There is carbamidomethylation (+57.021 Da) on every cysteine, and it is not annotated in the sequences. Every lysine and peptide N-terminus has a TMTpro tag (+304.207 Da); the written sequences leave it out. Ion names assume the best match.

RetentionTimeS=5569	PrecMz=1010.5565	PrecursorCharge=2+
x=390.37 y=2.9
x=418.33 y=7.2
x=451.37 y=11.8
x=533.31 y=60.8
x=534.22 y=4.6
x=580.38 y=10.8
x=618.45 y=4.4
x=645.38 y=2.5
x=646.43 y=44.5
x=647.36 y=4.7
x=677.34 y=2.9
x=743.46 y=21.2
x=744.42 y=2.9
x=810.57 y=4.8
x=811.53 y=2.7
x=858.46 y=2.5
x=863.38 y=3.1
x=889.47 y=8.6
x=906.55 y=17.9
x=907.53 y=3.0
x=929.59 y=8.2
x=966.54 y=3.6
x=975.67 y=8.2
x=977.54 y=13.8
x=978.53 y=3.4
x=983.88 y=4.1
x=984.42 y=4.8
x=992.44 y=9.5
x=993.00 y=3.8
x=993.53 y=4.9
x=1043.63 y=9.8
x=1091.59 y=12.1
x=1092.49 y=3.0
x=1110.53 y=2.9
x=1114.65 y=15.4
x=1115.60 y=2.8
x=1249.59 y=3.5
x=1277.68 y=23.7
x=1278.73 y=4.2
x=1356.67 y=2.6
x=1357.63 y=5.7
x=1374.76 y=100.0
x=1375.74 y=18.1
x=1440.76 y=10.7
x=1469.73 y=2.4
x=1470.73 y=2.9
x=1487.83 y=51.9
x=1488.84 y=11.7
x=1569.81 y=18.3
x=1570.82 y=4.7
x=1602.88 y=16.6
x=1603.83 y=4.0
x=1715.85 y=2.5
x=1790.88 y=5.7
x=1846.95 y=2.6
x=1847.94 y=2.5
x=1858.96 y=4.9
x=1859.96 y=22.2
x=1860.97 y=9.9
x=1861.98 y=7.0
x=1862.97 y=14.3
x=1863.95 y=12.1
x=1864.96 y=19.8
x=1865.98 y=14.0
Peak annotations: y1 (451.37), y2 (580.38), y4 (906.55), y5 (977.54), y6 (1091.59), y8 (1374.76), y9 (1487.83), y10 (1602.88), b1 (418.33), b2 (533.31), b3 (646.43), b5 (929.59), b6 (1043.63), b7 (1114.65), b9 (1440.76), b10 (1569.81), y4-NH3 (889.47), y8-H2O (1356.67), y8-NH3 (1357.63), y9-H2O (1469.73), y9-NH3 (1470.73), a1 (390.37), a3 (618.45), y3 or b4 (743.46), y7 or b8 (1277.68), b2 isotope (534.22), b3 isotope (647.36), y4 isotope (907.53), y5 isotope (978.53), y6 isotope (1092.49), b7 isotope (1115.60), y8 isotope (1375.74), y9 isotope (1488.84), b10 isotope (1570.82), y10 isotope (1603.83)
Top hit: LDLPWNAYYEK - almost certain
Mods: only the fixed ones
Molecular formula: C84[13C]14H144N16[15N]4O25
Calculated mass: 2019.0963 Da
Intensity explained: 74%
Bond coverage: 8 of 10
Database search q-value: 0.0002
Protein match: Myo-inositol 2-dehydrogenase (KY5_0161c, A0A291Q0G0)
Position in protein: 275-285
Observed mass: 2019.098 Da
Residues whose order the peaks leave open: P4-W5

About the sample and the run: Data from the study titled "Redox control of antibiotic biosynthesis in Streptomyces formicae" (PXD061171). Organism(s): Streptomyces formicae. The sample: material: whole-cell biomass; medium: SFM agar; time: 5 days growth. Proteins were cut into peptides with trypsin. Which instrument and fragmentation? Orbitrap Eclipse and CID. Fragment m/z values are accurate only to about 0.5.